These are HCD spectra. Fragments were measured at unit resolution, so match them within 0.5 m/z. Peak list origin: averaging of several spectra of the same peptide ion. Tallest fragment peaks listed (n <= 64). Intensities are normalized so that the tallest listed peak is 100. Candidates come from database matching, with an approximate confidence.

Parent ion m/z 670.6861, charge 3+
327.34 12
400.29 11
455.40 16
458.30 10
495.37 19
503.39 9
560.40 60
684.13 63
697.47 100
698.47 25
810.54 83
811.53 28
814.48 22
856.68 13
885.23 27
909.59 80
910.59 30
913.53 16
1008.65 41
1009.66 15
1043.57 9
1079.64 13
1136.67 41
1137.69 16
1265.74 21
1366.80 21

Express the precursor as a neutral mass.
2009.036 Da, which is the difference m/z − 1.00728 multiplied by 3.

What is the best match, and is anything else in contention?
GALGTLMTEGAVVIHGDNVR
P(correct): 99%

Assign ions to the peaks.
400.29 is b5 | 455.40 is y8(2+) | 495.37 is b6-18 | 503.39 is y4 | 560.40 is y5 | 684.13 is y13(2+) | 697.47 is y6 | 698.47 is y6+i | 810.54 is y7 | 811.53 is y7+i | 856.68 is y16(2+) | 885.23 is y17(2+) | 909.59 is y8 | 910.59 is y8+i | 913.53 is b10-18 | 1008.65 is y9 | 1009.66 is y9+i | 1079.64 is y10 | 1136.67 is y11 | 1137.69 is y11+i | 1265.74 is y12 | 1366.80 is y13

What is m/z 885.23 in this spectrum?
The m/z 885.23 peak is y17(2+), meaning the last 17 residues (GTLMTEGAVVIHGDNVR), charge 2+.

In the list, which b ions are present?
b5.

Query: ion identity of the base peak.
The peak at m/z 697.47 comes from y6, that is, the last 6 residues (HGDNVR), charge 1+.

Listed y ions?
y4, y5, y6, y7, y8, y9, y10, y11, y12, y13, y16 and y17.